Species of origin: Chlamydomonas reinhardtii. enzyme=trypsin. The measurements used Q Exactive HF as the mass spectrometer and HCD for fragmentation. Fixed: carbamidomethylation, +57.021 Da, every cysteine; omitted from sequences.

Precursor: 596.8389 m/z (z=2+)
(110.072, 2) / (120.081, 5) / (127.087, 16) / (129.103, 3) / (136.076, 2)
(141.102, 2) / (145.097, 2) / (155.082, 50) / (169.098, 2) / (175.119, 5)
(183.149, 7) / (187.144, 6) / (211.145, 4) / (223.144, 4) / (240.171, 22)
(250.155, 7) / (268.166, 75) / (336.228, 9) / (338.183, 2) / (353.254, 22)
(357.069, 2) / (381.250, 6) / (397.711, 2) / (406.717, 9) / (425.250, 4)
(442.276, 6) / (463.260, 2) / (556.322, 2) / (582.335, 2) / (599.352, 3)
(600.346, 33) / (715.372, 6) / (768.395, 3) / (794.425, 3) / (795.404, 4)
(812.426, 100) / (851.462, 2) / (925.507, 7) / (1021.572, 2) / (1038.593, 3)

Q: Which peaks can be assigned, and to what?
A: 127.09 is a2; 155.08 is b2; 175.12 is y1; 183.15 is internal-PL-CO; 211.15 is internal-PL; 240.17 is a3; 250.16 is b3-H2O; 268.17 is b3; 353.25 is a4; 381.25 is b4; 397.71 is y8-H2O 2+; 406.72 is y8 2+; 425.25 is y4-NH3; 442.28 is y4; 463.26 is y9 2+; 582.34 is y6-H2O; 600.35 is y6; 715.37 is y7; 795.40 is y8-NH3; 812.43 is y8; 925.51 is y9; 1021.57 is y10-NH3; 1038.59 is y10

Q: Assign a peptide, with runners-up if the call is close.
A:
1. GPLLPDGTPLGR (confident)

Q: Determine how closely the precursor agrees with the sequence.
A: The theoretical m/z is 596.8379, which gives an error of +1.7 ppm.

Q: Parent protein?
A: TmcB/TmcC TPR repeats domain-containing protein (CHLRE_01g004157v5, A0A2K3E4W9), residues 613 to 624; it is shared, with other genes numbering 2.

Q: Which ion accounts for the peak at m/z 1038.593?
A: The ion y10 accounts for m/z 1038.593: the last 10 residues (LLPDGTPLGR), charge 1+.

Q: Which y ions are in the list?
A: y1, y4, y6, y7, y8, y9 and y10.